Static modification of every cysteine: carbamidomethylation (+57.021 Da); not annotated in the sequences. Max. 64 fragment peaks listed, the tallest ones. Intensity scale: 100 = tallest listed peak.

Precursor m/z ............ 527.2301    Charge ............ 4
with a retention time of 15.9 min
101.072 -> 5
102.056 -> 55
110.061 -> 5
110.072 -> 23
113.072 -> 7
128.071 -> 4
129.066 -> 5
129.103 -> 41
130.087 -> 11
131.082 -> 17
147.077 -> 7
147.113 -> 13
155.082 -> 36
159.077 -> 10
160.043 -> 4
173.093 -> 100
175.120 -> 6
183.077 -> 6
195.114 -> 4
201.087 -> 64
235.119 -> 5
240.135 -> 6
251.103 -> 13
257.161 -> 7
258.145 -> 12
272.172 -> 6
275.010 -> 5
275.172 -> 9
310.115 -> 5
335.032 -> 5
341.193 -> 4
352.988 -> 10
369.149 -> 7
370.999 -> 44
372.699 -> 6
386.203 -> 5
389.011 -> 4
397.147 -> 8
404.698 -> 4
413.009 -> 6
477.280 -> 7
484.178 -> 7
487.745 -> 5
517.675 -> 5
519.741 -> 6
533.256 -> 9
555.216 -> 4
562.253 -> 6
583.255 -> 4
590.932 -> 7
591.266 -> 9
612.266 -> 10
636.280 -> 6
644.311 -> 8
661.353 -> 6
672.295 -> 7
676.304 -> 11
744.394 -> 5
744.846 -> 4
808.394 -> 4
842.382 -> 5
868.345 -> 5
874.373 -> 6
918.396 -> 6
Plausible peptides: {"AEASSGDHPTDTEM[Oxidation]KEEQK": "99%"}
Modifications: oxidation on M14; Formula: C83H132N24O38S; Explained intensity: 66%; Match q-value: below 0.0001; Source protein: Peptidyl-prolyl cis-trans isomerase FKBP4 (FKBP4, Q02790); Neutral mass: 2104.891 Da; Order not fixed by the main ion series: A1-E2, S5-D7, P9-D11, T12-E13
Peak labels: 147.113 is y1 | 275.172 is y2 | 533.256 is y4 | 661.353 is y5 | 808.394 is y6 | 404.698 is y6 2+ | 519.741 is y8 2+ | 676.304 is y11 2+ | 744.846 is y12 2+ | 874.373 is y15 2+ | 583.255 is y15 3+ | 612.266 is y16 3+ | 201.087 is b2 | 129.103 is y1-H2O | 130.087 is y1-NH3 | 257.161 is y2-H2O | 258.145 is y2-NH3 | 386.203 is y3-H2O | 744.394 is y6-CH4SO | 372.699 is y6-CH4SO 2+ | 487.745 is y8-CH4SO 2+ | 644.311 is y11-CH4SO 2+ | 842.382 is y15-CH4SO 2+ | 183.077 is b2-H2O | 369.149 is b8-H2O 2+ | 173.093 is a2 | 131.082 is internal-AS-CO | 159.077 is internal-AS | 235.119 is internal-HP | 310.115 is internal-GDH | 397.147 is internal-SGDH | 101.072 is Imm-Q | 102.056 is Imm-E | 110.072 is Imm-H

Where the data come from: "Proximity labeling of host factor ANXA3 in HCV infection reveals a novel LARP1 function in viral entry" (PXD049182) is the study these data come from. SILAC-labeled Huh7.5 cells, biotin labeling, streptavidin pull-down of mixed light/heavy lysates, SDS-PAGE and in-gel trypsin digestion; nanoAcquity C18 60 min gradient, Q Exactive DDA top15 HCD. Sample conditions: organism: Homo sapiens; hepatitis C virus; strain: Huh7.5; material: cell lysate streptavidin pull-down; extract: biotinylated proteins, streptavidin enrichment, in-gel trypsin digest. Enzyme used for proteolysis: trypsin. The instrument in this experiment was Q Exactive; ions were fragmented by HCD.